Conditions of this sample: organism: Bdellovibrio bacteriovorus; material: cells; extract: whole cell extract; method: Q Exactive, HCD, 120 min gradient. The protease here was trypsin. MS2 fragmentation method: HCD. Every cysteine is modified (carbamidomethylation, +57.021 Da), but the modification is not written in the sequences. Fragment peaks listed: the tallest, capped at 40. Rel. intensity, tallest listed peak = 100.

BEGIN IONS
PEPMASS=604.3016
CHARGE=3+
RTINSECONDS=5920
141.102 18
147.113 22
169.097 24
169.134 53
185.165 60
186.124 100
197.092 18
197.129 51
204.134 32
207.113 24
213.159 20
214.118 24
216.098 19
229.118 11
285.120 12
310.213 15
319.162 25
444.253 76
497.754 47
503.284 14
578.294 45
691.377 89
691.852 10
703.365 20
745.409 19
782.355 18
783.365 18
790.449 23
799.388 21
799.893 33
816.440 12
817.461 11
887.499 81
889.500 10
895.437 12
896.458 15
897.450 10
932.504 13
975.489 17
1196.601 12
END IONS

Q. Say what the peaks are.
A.
* 147.113 = y1 +K
* 204.134 = y2 +G
* 319.162 = y3 +D
* 503.284 = y5 +AI
* 703.365 = y7 +AE
* 816.440 = y8 +I
* 1196.601 = y11 +ENH
* 691.852 = y13++ +SV
* 799.388 = y15++ +SQ
* 214.118 = b2 +NV
* 197.092 = b2-NH3
* 186.124 = a2
* 799.893 = y15++ 13C

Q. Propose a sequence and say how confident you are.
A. NVSQSVENHIAEAIDGK
How sure: firm
Other contenders: none found

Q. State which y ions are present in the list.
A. y1, y2, y3, y5, y7, y8, y11, y13 and y15.